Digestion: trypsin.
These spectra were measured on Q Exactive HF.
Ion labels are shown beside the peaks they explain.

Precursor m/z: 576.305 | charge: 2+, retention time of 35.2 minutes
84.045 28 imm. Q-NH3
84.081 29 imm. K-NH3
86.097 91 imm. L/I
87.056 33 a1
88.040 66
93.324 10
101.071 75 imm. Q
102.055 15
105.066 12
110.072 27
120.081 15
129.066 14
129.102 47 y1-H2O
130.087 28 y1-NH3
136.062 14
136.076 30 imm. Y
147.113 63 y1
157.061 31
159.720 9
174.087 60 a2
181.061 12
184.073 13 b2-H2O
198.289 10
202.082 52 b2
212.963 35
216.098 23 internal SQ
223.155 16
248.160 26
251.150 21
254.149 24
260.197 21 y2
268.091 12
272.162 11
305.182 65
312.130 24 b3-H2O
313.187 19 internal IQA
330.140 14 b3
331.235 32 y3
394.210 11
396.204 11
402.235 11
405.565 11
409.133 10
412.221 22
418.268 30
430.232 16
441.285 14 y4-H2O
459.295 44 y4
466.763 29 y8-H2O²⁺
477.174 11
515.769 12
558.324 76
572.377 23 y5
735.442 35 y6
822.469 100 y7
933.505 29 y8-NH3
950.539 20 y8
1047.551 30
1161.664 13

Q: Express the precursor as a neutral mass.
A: Applying (m/z − 1.00728) × 2 yields 1150.595 Da.

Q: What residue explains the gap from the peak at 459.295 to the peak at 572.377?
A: Peak-to-peak difference 113.082; matches leucine or isoleucine (L/I), residue mass 113.084.

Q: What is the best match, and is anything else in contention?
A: NSQSYIQAIK - 99%

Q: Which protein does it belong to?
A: Taurochenodeoxycholic 6 alpha-hydroxylase-like (CYP4A59, A0AAA9U1Q6), residues 213 to 222 (not unique: other genes encoding it, 1).

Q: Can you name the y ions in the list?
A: y1, y2, y3, y4, y5, y6, y7 and y8.

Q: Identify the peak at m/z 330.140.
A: The signal at m/z 330.140 is annotated b3: the first 3 residues (NSQ), charge 1+.